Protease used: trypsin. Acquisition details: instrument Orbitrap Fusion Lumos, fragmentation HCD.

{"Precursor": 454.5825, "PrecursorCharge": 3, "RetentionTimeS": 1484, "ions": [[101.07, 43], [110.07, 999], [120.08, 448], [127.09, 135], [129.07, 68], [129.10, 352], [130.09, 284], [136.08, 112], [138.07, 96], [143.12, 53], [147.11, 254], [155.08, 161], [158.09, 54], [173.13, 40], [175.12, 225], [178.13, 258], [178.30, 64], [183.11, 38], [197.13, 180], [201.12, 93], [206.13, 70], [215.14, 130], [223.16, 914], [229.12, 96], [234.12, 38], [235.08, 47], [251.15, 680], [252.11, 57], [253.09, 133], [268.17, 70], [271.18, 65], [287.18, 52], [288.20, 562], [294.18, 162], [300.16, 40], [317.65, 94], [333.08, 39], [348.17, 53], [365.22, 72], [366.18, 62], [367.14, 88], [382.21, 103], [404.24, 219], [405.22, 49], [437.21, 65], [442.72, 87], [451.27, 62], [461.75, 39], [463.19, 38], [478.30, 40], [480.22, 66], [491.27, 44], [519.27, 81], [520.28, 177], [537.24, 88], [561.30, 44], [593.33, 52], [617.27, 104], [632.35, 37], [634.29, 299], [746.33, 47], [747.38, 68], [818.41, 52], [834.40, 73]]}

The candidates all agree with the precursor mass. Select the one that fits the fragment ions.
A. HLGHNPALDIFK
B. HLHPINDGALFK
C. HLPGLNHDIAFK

C
In terms of matched b and y ions, the counts are 3 for A, 6 for B and 10 for C.

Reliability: 0.99
Assigned peaks: immonium H 110.07, immonium F 120.08, int PG-CO 127.09, y1-H2O 129.10, y1-NH3 130.09, y1 147.11, int PG 155.08, y3 2+ 183.11, int DI-CO 201.12, a2 223.16, int DI 229.12, b2 251.15, int NH 252.11, int HD 253.09, int LPG 268.17, y2 294.18, int DIA 300.16, y3 365.22, int HDI 366.18, int NHD 367.14, int PGLN 382.21, b4 405.22, int HDIA 437.21, b8 2+ 442.72, y4 478.30, int LNHD 480.22, int PGLNH 519.27, y5 593.33, b6 632.35, int PGLNHD 634.29